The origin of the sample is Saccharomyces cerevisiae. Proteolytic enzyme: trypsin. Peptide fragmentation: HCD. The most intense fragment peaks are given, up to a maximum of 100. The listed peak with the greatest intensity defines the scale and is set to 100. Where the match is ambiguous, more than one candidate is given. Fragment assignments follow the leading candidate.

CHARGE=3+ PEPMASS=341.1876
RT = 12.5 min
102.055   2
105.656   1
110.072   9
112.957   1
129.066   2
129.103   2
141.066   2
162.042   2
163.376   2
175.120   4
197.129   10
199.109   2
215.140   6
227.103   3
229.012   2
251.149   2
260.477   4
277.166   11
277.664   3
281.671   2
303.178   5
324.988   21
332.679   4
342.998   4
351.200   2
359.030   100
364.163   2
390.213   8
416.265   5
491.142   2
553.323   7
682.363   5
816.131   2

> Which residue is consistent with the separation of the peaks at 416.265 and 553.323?
Gap of 137.058 observed, consistent with residue mass 137.059 for histidine (H).

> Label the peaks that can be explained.
175.12 y1, 303.18 y2, 416.27 y3, 553.32 y4, 277.17 y4(2+), 682.36 y5, 390.21 y6(2+), 260.48 y6(3+), 332.68 y5-H2O(2+), 102.06 a1, 215.14 a2, 364.16 internal PEH, 110.07 immonium H

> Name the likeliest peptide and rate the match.
ELPEHLQR
Est. probability: 0.99